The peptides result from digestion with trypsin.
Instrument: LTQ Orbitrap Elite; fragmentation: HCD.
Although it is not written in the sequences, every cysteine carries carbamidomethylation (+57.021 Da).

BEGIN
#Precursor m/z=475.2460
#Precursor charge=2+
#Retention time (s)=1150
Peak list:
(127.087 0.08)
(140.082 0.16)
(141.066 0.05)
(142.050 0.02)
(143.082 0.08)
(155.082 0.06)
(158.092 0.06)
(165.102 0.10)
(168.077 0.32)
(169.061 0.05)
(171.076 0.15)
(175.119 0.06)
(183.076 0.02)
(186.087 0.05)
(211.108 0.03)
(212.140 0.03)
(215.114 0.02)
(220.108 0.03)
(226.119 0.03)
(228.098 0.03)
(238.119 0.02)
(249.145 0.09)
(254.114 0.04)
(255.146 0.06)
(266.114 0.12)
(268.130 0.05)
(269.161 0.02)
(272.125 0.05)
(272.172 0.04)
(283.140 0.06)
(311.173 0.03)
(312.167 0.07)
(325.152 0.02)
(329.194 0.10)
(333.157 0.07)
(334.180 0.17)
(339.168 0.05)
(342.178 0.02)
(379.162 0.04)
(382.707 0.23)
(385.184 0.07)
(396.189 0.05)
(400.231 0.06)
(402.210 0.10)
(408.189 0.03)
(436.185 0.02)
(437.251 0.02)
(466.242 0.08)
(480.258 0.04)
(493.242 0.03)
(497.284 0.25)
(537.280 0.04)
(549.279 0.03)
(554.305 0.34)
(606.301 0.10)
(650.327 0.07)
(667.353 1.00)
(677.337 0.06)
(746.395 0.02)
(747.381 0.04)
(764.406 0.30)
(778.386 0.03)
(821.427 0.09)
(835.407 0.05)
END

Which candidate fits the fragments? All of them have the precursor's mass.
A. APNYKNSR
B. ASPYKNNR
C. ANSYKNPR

Option C: ANSYKNPR. Matched b and y ions per candidate: 4 for A, 1 for B and 6 for C.

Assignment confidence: good
Assigned peaks: 158.092 (a2) | 168.077 (b2-H2O) | 169.061 (b2-NH3) | 175.119 (y1) | 186.087 (b2) | 249.145 (y4-NH3²⁺) | 255.146 (y2-NH3) | 272.172 (y2) | 382.707 (y6²⁺) | 408.189 (a4) | 436.185 (b4) | 466.242 (precursor-H2O²⁺) | 493.242 (internal-NSYK) | 497.284 (y4-NH3) | 746.395 (y6-H2O) | 747.381 (y6-NH3) | 764.406 (y6)